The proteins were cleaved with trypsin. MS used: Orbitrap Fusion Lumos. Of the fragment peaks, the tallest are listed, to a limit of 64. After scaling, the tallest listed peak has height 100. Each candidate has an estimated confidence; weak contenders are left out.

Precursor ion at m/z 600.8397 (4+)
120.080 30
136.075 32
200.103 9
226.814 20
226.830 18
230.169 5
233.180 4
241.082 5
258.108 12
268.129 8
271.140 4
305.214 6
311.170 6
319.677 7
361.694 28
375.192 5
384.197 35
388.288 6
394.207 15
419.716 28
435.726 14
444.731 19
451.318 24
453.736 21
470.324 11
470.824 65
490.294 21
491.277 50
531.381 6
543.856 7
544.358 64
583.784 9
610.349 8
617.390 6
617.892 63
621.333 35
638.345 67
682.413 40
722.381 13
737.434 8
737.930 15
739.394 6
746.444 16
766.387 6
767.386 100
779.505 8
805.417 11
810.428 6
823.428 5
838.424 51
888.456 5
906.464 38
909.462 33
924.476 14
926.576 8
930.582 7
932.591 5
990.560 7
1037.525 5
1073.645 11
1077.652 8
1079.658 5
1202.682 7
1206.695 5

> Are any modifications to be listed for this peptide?
Yes. What should be reported: a TMTpro tag on the N-terminus, a TMTpro tag on K12 and a TMTpro tag on K13.

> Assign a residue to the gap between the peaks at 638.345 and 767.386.
For a gap of 129.041, the match is glutamate (E), with residue mass 129.043.

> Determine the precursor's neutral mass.
2399.330 Da, where the mass equals 4 times (m/z − 1.00728).

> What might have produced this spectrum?
[TMTpro]-DAFEAAQEFFGK[TMTpro]K[TMTpro] - 99%

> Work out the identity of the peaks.
120.080 = immonium F, 200.103 = int. AQ, 258.108 = int. QE, 271.140 = int. AAQ, 305.214 = cleaved tag, 451.318 = y(1), 470.824 = y(3)(2+), 491.277 = b(2), 544.358 = y(4)(2+), 610.349 = a(3), 617.892 = y(5)(2+), 638.345 = b(3), 682.413 = y(6)(2+), 737.434 = y(7)-18(2+), 737.930 = y(7)-17(2+), 739.394 = a(4), 746.444 = y(7)(2+), 767.386 = b(4), 810.428 = a(5), 838.424 = b(5), 909.462 = b(6), 1037.525 = b(7)

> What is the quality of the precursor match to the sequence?
Error in ppm: -0.4 (calculated m/z 600.8399).